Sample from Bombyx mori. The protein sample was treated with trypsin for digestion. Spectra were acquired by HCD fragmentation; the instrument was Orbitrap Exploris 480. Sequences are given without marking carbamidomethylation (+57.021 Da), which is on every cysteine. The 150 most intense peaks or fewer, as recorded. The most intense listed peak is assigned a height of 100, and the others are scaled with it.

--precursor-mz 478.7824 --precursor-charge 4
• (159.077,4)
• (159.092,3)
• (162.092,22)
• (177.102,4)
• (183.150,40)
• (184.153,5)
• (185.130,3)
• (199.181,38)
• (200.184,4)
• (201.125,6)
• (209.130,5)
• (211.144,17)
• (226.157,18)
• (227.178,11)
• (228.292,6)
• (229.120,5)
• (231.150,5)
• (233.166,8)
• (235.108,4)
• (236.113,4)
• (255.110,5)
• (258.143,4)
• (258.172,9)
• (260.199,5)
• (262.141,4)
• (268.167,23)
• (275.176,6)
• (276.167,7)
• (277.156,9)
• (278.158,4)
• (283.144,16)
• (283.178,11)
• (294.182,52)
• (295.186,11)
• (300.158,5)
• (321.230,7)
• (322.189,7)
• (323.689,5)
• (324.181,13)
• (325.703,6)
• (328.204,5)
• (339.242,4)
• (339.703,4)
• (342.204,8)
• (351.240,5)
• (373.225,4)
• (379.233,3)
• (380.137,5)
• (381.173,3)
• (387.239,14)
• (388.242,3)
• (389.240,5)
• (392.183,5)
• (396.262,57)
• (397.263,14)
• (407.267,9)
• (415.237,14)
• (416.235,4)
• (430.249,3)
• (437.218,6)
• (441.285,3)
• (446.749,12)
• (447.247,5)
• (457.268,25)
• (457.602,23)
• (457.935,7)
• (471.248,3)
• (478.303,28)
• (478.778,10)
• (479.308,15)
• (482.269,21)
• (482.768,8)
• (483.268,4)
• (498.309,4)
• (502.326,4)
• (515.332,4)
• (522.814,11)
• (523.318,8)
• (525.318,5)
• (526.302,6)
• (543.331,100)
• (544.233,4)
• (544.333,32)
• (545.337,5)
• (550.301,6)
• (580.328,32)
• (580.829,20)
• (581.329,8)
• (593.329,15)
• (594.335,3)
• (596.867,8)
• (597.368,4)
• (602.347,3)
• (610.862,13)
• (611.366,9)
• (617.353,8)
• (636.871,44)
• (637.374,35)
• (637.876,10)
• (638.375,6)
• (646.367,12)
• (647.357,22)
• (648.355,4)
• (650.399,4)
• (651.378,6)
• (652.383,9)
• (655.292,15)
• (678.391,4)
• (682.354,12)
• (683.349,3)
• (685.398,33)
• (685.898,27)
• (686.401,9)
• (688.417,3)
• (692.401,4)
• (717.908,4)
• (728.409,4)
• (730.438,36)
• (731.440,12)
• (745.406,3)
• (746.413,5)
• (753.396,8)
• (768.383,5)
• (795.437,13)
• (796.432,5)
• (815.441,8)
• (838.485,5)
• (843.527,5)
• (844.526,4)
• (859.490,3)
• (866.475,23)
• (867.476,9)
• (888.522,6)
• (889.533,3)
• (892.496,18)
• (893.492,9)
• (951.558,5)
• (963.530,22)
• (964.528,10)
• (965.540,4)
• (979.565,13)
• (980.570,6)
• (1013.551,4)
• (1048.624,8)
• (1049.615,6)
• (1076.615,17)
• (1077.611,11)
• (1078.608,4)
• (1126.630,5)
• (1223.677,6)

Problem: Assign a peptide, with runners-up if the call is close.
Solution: KPLGFPLDRPVVDALFK - 99%

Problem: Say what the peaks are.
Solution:
183.150  int PL-CO
184.153  int PL-CO 13C
185.130  int AL
201.125  int LD-CO
209.130  b2-NH3
211.144  int PL
226.157  b2
229.120  int LD
268.167  int PLG
277.156  y2-NH3
278.158  y2-NH3 13C
294.182  y2
295.186  y2 13C
300.158  int DAL
321.230  b3-H2O
339.242  b3
342.204  b9(3+)
379.233  b4-NH3
396.262  b4
397.263  b4 13C
407.267  y3
415.237  int PLGF
457.268  y12(3+)
457.602  y12(3+) 13C
457.935  y12(3+) 13C2
515.332  a5
522.814  y9(2+)
523.318  y9(2+) 13C
525.318  b5-H2O
526.302  b5-NH3
543.331  b5
544.333  b5 13C
545.337  b5 13C2
580.328  y10(2+)
580.829  y10(2+) 13C
581.329  y10(2+) 13C2
593.329  y5
594.335  y5 13C
602.347  b11-NH3(2+)
610.862  b11(2+)
611.366  b11(2+) 13C
636.871  y11(2+)
637.374  y11(2+) 13C
637.876  y11(2+) 13C2
638.375  y11(2+) 13C3
678.391  int PLDRPV
685.398  y12(2+)
685.898  y12(2+) 13C
686.401  y12(2+) 13C2
692.401  y6
717.908  b13(2+)
888.522  y8
889.533  y8 13C

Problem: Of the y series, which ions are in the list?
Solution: y2, y3, y5, y6, y8, y9, y10, y11 and y12.

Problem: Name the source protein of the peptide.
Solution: Arylphorin (733005, Q1HPP4), residues 650 to 666.